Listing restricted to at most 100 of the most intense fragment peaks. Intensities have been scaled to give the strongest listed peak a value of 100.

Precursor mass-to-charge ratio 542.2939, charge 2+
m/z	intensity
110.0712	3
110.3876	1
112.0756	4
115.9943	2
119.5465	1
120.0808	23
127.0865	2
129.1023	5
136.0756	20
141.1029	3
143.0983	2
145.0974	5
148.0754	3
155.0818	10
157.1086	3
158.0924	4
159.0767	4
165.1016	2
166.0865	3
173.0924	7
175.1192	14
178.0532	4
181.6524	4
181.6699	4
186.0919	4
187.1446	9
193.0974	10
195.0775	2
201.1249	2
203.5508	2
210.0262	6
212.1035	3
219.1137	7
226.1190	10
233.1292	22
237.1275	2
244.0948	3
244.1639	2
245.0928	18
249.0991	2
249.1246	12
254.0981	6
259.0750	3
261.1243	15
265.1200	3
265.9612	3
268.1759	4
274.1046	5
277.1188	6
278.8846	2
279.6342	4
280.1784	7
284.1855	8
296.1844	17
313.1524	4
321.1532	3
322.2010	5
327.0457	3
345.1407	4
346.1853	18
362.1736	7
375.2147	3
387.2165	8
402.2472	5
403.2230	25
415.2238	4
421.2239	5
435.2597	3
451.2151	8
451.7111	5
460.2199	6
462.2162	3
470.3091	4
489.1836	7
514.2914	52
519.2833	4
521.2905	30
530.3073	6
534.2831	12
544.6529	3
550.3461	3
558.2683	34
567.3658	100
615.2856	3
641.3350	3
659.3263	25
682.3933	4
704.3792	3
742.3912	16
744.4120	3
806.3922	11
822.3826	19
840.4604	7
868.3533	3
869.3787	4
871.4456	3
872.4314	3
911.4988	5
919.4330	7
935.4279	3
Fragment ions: 175.1192 is y(1)+ +R, 470.3091 is y(4)+ +PVV, 567.3658 is y(5)+ +P, 284.1855 is y(5)++, 682.3933 is y(6)+ +D, 840.4604 is y(8)+ +SA, 911.4988 is y(9)+ +A, 173.0924 is b(2)+ +AT, 157.1086 is y(1)-H2O+, 158.0924 is y(1)-NH3+, 155.0818 is b(2)-H2O+, 226.1190 is b(3)-H2O+, 313.1524 is b(4)-H2O+, 145.0974 is a(2)+, 274.1046 is int SAD, 345.1407 is int ASAD
Putative peptide: ATASADPPVVR - firm
Elemental formula: C46H78N14O16 | Precursor mass error: +1.1 ppm | Intensity explained: 24% | From protein: D-inositol 3-phosphate glycosyltransferase (mshA, P9WMY7) | Residues: 92-102 | Organism: Mycobacterium tuberculosis | Precursor neutral mass: 1082.573 Da | Stretches of unproven order: A1-T2, S4-A5, P8-V10

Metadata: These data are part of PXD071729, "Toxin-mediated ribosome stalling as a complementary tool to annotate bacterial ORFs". The sample under study is from Mycobacterium tuberculosis H37Rv. Proteolysis: trypsin. These spectra were measured on Orbitrap Eclipse.